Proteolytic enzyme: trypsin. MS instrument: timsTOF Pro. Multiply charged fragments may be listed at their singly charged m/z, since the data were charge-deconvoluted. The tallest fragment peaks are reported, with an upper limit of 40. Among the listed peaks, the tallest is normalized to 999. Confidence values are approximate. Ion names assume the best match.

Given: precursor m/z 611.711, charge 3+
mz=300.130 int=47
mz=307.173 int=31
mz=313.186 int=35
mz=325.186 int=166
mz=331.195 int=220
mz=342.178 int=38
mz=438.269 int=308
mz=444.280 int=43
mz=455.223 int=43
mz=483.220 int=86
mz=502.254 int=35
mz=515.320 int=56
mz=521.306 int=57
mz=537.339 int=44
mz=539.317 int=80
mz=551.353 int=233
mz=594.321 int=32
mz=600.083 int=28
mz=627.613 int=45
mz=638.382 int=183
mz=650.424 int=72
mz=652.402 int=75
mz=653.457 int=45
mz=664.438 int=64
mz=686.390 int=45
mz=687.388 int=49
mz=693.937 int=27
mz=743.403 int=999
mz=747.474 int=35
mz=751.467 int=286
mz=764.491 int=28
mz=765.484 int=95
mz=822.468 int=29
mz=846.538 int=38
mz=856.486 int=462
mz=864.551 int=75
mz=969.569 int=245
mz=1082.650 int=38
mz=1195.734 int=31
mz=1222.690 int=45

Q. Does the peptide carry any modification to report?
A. No modification to report.

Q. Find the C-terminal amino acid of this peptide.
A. K, that is, lysine.

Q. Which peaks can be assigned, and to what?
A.
y8	743.40
y9	856.49
internal LVPQ	438.27
b7	751.47
y10	969.57
internal PQVLI	551.35
y3	331.20
b6	638.38
internal VPQ	325.19
b5	539.32
b8	864.55
internal PQVLIL	664.44
b5-H2O	521.31
y5	515.32
internal GGNA	300.13
y4	444.28
y11	1082.65
internal LGGN	342.18
b8-H2O	846.54
y3-H2O	313.19
y12	1195.73

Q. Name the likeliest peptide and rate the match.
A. TLVPQVLILLGGNALSPK, secure, 99%

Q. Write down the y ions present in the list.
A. y3, y4, y5, y8, y9, y10, y11 and y12.